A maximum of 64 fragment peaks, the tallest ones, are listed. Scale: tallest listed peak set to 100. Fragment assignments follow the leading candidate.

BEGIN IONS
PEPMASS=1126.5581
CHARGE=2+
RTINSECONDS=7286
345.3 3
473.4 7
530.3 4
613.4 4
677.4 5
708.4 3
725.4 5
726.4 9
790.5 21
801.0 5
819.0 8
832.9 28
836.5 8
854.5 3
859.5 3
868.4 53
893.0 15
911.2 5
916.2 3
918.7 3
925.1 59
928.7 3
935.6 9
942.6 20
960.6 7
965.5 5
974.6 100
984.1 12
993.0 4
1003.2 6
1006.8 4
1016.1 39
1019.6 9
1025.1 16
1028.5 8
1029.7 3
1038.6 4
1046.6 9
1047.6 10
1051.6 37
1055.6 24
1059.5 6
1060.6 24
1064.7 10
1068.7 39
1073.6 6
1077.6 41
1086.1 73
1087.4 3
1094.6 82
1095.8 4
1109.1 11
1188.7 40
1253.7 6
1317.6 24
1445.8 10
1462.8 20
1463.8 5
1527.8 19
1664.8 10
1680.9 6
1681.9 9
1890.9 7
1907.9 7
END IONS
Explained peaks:
725.4: y7
935.6: y9 +PL
1064.7: y10 +E
1462.8: y14
1907.9: y18
345.3: b1 +[TMT6plex]-D
530.3: b3 +GQ
677.4: b4 +M[Oxidation]
790.5: b5 +L
1073.6: b8 +PGE
1188.7: b9 +D
1317.6: b10 +E
1527.8: b12 +PL
1664.8: b13 +H
832.9: b13++
868.4: b14++ +A
925.1: b15++ +L
974.6: b16++ +V
1025.1: b17++ +T
1060.6: b18++ +A
708.4: y7-NH3
918.7: y9-NH3
1046.6: y10-H2O
1047.6: y10-NH3
1445.8: y14-NH3
1890.9: y18-NH3
1055.6: b8-H2O
1016.1: b17-H2O++
1051.6: b18-H2O++
859.5: a6
1463.8: y14 isotope
Assignment: [TMT6plex]-DGQM[Oxidation]LPGEDEPLHALVTAN
ID confidence: confident, 99%
Modified residues: a TMT 6/10/11-plex tag on the N-terminus and oxidation on M4
Elemental formula: C93[13C]4H155N24[15N]O34S
Precursor error: +1.0 ppm
Share of listed intensity explained: 59%
Source protein: Splicing factor 1 (SF1, Q15637)
Location: 192-210
Observed mass: 2251.102 Da
Specificity: one end was not made by the enzyme
Residues the ladder does not order: G2-Q3, P6-E8, P11-L12

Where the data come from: The sample comes from Homo sapiens. Digestion: trypsin. Fragmentation: CID; instrument: Orbitrap Fusion Lumos. Fragment m/z values are accurate only to about 0.5.